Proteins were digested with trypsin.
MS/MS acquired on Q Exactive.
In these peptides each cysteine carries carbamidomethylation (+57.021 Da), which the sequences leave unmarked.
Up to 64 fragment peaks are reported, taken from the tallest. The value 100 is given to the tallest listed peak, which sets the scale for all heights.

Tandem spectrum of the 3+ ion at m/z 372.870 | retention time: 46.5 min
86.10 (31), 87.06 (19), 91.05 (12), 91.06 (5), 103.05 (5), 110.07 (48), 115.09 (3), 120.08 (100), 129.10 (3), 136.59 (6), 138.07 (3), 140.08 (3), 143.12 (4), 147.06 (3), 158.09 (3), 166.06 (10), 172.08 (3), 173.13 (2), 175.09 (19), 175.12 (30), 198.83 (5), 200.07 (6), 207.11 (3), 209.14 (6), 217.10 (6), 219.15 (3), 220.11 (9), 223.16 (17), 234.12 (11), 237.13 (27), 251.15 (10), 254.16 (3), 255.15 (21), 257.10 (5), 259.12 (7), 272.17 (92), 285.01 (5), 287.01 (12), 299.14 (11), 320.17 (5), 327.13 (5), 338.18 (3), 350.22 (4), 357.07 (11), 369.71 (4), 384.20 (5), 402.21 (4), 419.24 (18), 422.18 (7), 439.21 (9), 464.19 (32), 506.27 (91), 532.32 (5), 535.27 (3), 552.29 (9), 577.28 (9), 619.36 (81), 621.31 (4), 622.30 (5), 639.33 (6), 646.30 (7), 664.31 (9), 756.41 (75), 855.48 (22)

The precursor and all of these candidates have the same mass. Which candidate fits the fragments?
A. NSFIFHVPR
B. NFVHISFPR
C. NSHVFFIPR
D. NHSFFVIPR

B, that is, NFVHISFPR. Matching the b and y ions to the spectrum gives 3 for A, 8 for B, 4 for C and 3 for D.

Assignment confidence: 99%
Matched peaks:
120.08 Imm-F
272.17 y2
506.27 y4
619.36 y5
756.41 y6
110.07 Imm-H
86.10 Imm-L/I
175.12 y1
237.13 internal-VH
855.48 y7
255.15 y2-NH3
87.06 a1
419.24 y3
223.16 internal-HI-CO
234.12 a2
251.15 internal-HI
136.59 y2²⁺
209.14 internal-VH-CO
320.17 internal-HIS-H2O
384.20 internal-FVH
350.22 internal-VHI
402.21 y3-NH3
369.71 y6-H2O²⁺
254.16 y2-H2O
338.18 internal-HIS
158.09 y1-NH3